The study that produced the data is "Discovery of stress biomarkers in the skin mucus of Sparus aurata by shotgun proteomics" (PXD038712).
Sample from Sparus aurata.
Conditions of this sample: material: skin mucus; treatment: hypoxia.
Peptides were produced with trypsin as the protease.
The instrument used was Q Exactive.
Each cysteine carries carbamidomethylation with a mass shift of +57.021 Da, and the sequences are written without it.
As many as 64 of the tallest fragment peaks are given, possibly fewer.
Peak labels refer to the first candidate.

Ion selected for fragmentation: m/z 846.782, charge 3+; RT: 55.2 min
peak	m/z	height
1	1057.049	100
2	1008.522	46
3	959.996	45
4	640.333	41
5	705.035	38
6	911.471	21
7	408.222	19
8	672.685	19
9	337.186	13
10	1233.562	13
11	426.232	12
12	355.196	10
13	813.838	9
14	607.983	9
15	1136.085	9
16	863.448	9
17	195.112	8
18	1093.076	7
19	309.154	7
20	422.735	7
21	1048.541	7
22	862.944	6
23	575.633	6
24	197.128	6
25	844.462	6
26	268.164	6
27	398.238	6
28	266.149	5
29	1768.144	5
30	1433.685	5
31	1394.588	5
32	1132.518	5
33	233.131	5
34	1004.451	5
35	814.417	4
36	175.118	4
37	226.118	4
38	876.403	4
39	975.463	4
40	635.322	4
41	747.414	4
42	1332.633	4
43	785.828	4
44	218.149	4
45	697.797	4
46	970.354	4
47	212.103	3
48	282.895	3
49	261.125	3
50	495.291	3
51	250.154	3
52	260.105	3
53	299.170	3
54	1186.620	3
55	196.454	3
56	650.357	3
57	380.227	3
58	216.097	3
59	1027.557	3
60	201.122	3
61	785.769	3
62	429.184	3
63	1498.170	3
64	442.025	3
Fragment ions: 175.118 -> y1 | 650.357 -> y6 | 747.414 -> y7 | 844.462 -> y8 | 422.735 -> y8++ | 814.417 -> y16++ | 862.944 -> y17++ | 911.471 -> y18++ | 959.996 -> y19++ | 1008.522 -> y20++ | 1057.049 -> y21++ | 1136.085 -> y23++ | 268.164 -> b3 | 355.196 -> b4 | 426.232 -> b5 | 635.322 -> y13-H2O++ | 1048.541 -> y21-NH3++ | 250.154 -> b3-H2O | 337.186 -> b4-H2O | 408.222 -> b5-H2O | 398.238 -> a5 | 195.112 -> int. PP | 197.128 -> int. PV | 266.149 -> int. APP | 863.448 -> y17++ isotope
Candidates:
  APVSAPPPPPPSRPGMSAPPPPPPSR (90%)
Mods: none
Formula: C115H180N32O31S
Calculated monoisotopic mass: 2537.3213 Da
Share of listed intensity explained: 58%
Bonds covered: 12 of 25
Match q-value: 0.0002
Protein: WASP like actin nucleation promoting factor (WASL, A0A671Z227)
Taxon: Sparus aurata
Neutral mass: 2537.324 Da